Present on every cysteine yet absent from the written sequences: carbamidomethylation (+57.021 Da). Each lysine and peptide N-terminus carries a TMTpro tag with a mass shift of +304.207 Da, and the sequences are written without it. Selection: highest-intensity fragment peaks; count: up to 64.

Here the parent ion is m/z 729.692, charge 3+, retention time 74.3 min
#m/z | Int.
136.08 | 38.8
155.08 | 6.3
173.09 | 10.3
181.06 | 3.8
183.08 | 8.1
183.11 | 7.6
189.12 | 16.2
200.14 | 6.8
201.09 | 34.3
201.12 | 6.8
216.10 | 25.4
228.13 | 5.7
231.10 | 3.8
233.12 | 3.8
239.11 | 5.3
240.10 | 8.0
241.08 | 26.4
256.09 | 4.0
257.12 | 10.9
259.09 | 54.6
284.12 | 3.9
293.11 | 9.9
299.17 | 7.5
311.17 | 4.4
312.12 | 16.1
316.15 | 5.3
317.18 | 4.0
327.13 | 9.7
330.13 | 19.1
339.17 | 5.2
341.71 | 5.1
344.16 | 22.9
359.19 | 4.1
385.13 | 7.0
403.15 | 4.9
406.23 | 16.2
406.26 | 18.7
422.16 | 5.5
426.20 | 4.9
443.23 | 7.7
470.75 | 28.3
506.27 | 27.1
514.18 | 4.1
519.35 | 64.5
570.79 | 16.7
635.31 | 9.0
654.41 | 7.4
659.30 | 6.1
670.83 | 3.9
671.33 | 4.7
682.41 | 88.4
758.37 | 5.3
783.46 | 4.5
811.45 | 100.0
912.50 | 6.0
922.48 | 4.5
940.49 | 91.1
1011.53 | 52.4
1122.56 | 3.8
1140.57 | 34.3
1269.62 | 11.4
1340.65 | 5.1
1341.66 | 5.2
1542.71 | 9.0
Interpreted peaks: y_2+ +VA 189.12; y_3+ +Q 317.18; b_1+ +T 406.26; b_2+ +L 519.35; b_3+ +Y 682.41; b_4+ +E 811.45; b_5+ +E 940.49; b_6+ +A 1011.53; b_7+ +E 1140.57; b_8+ +E 1269.62; b_9+ +A 1340.65; b_11+ +SD 1542.71; y_3-H2O+ 299.17; b_5-H2O+ 922.48; b_7-H2O+ 1122.56; a_3+ 654.41; a_4+ 783.46; a_5+ 912.50; internal EA-CO 173.09; internal EA-H2O 183.08; internal IS-H2O 183.11; internal QV-CO 200.14; internal EA 201.09; internal IS 201.12; internal SQ 216.10; internal QV 228.13; internal EE-CO 231.10; internal EE-H2O 241.08; internal QQ 257.12; internal EE 259.09; internal YE 293.11; internal EEA-H2O 312.12; internal SDI 316.15; internal EEA 330.13; internal SQQ 344.16; internal EASD 403.15; internal YEE 422.16; internal SQQV 443.23; immonium Y 136.08; b_9+ 13C 1341.66
Likeliest peptide: TLYEEAEEASDISQQVA
Confidence in the match: 0.99
Modified residues: only the fixed ones
Theoretical neutral mass: 2186.0551 Da
Intensity explained: 81%
Bond coverage: 12 of 16
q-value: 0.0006
Neutral mass: 2186.054 Da
Peptide ends: one end was not made by the enzyme
Residues the ladder does not order: S10-D11, I12-Q14, V16-A17

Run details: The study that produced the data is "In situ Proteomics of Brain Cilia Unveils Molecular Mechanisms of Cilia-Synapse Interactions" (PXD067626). Sample origin: Mus musculus. Recorded for this sample: extract: streptavidin-enriched biotinylated proteins; fraction: fraction 2. Protein cleavage by trypsin. Fragmented using HCD.